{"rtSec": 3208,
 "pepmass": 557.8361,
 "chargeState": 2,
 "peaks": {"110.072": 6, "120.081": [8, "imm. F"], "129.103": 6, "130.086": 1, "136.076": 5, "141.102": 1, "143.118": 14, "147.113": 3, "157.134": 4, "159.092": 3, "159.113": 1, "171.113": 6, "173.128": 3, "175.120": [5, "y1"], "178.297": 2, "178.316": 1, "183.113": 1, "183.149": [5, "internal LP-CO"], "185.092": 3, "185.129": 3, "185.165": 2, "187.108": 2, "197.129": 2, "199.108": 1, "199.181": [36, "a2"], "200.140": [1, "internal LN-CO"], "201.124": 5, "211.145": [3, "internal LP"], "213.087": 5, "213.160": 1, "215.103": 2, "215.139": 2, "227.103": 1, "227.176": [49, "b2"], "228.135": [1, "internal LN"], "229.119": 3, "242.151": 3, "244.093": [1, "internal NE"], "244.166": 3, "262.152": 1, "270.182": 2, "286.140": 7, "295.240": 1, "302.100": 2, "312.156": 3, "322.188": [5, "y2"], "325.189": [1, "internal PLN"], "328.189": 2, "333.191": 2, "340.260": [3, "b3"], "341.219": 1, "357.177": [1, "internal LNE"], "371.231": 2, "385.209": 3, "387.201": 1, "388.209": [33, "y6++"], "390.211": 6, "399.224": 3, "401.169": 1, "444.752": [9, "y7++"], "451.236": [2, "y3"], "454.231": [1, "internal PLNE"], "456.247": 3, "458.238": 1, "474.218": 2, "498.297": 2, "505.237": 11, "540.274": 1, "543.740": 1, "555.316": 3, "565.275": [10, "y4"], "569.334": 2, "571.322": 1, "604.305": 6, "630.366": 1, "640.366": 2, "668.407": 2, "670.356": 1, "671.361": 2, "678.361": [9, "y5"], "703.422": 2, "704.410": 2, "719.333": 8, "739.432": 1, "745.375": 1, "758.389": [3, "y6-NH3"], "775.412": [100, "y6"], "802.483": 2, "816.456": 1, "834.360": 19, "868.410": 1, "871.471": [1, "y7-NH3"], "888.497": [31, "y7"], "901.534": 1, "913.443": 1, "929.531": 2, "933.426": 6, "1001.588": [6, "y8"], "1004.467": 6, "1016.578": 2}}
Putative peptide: ILLPLNEFR - firm
Mods: none | Molecular formula: C53H87N13O13 | Calculated mass: 1113.6546 Da | Precursor mass error: +2.7 ppm | Backbone bonds with an ion: 8 of 8 | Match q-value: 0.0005 | Observed mass: 1113.658 Da | Order not fixed by the main ion series: none
Probably co-isolated: AVDIVGIAVDDVDQSR/3 at m/z 557.96, with 171.113 b2; 262.152 y2; 286.140 b3; 390.211 y3; 399.224 b4; 498.297 b5; 505.237 y4; 555.316 b6; 604.305 y5; 719.333 y6; 739.432 b8; 834.360 y7; 933.426 y8; 1004.467 y9

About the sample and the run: Cleaved with trypsin. Instrument and fragmentation method: Orbitrap Fusion Lumos, HCD.